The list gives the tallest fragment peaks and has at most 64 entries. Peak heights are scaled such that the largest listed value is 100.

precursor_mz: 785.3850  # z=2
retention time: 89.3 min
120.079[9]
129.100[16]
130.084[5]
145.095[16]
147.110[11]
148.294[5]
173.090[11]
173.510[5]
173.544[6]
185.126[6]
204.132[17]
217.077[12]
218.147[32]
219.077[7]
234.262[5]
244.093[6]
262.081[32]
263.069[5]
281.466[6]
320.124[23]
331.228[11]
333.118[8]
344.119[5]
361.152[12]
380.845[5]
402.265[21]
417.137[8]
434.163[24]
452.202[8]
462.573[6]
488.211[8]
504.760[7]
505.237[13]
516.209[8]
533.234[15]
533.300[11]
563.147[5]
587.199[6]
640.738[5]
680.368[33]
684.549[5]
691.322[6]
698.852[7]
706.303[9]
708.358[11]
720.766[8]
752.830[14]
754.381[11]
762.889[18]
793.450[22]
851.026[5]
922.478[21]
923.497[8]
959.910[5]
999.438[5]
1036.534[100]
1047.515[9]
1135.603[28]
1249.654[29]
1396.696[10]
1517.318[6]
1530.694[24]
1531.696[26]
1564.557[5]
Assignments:
y1+: 147.110
y2+: 218.147
y3+: 331.228
y4+: 402.265
y5+: 533.300
y6+: 680.368
y7+: 793.450
y8+: 922.478
y9+: 1036.534
y10+: 1135.603
y11+: 1249.654
b3+: 320.124
b4+: 434.163
b5+: 533.234
y1-H2O+: 129.100
y1-NH3+: 130.084
b4-NH3+: 417.137
b5-NH3+: 516.209
a5+: 505.237
int AI: 185.126
int SM: 219.077
int SMN: 333.118
imm F: 120.079
Rank 1: TSMNVNEIFMAIAK with an M+1 precursor, probable
PTMs: none
Theoretical neutral mass: 1567.7738 Da
Explained intensity: 54%
Protein: Ras-related protein Rab-5A (RAB5A, P20339)
Taxon: Homo sapiens
Precursor neutral mass: 1568.755 Da (M+1 peak)
Order not shown by the fragments: T1-M3

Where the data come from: Biological source: Homo sapiens. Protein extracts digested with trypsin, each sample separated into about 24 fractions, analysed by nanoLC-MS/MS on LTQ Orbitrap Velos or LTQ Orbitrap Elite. The protease used was trypsin. The experiment used HCD for fragmentation.